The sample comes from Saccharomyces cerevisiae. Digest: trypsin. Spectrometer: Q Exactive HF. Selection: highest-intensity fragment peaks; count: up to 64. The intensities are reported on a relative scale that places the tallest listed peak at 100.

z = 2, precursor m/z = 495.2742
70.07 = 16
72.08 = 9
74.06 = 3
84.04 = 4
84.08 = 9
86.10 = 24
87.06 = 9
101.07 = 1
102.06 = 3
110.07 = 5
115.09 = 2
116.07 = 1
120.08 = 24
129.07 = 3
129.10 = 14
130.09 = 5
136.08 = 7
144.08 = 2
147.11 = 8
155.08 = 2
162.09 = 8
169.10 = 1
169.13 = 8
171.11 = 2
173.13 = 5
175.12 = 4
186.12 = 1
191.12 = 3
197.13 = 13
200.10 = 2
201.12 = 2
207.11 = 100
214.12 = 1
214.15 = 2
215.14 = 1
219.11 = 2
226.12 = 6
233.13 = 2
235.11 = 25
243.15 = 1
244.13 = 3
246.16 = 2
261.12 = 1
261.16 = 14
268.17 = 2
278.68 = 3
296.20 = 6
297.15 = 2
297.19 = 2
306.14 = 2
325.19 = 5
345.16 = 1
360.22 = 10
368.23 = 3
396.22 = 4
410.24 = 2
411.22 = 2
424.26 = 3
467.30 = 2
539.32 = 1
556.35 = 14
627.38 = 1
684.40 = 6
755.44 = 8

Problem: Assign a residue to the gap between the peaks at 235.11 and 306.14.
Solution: The gap equals 71.03 and corresponds to alanine (A), which has a residue mass of 71.04.

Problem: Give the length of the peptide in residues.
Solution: Its length is 10 residues.

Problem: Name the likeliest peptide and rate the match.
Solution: SFAGAPVVNK - almost certain

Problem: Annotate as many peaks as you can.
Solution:
70.07: immonium P
72.08: immonium V
84.08: immonium K-NH3
87.06: immonium N
101.07: internal AG-CO
120.08: immonium F
129.07: internal AG
129.10: y1-H2O
130.09: y1-NH3
147.11: y1
169.10: internal AP
169.13: internal PV-CO
186.12: internal VN-CO
191.12: internal FA-CO
197.13: internal PV
200.10: internal AGA
207.11: a2
214.12: internal VN
219.11: internal FA
226.12: internal GAP
235.11: b2
243.15: y2-H2O
244.13: y2-NH3
261.16: y2
268.17: internal APV
278.68: y5 2+
296.20: internal PVV
297.15: internal AGAP
306.14: b3
325.19: internal GAPV
345.16: b4-H2O
360.22: y3
410.24: internal PVVN
539.32: y5-NH3
556.35: y5
627.38: y6
684.40: y7
755.44: y8

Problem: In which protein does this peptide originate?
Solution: AMP deaminase (AMD1, P15274), residues 151 to 160.